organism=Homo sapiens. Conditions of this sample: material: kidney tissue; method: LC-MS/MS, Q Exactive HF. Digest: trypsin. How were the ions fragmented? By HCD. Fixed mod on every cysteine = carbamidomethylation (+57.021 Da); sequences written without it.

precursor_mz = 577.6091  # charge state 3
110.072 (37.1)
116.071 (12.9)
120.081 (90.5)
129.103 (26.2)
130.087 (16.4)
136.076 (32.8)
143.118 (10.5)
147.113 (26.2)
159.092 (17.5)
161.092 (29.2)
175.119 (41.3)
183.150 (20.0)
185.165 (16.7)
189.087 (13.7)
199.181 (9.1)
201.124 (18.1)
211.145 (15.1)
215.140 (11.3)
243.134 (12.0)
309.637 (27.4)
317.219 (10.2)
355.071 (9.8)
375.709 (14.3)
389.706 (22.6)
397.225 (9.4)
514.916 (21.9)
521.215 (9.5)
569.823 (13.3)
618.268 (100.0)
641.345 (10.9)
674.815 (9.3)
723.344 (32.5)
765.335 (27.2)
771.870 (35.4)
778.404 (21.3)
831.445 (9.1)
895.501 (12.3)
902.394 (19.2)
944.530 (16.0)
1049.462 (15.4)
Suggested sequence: TSPPLWFHFPCADR
Assignment confidence: 0.99
Formula: C81H111N21O20S
Protein match: Kelch domain-containing protein 9 (KLHDC9, Q8NEP7)
Position in protein: 297-310
Neutral mass: 1729.805 Da
Marked peaks:
  175.119 y(1)
  521.215 y(4)
  618.268 y(5)
  309.637 y(5)^2+
  765.335 y(6)
  902.394 y(7)
  1049.462 y(8)
  674.815 y(10)^2+
  723.344 y(11)^2+
  771.870 y(12)^2+
  514.916 y(12)^3+
  189.087 b(2)
  161.092 a(2)
  183.150 internal PL-CO
  211.145 internal PL
  397.225 internal PLW
  641.345 internal PPLWF
  778.404 internal PPLWFH
  110.072 H immonium
  120.081 F immonium
  159.092 W immonium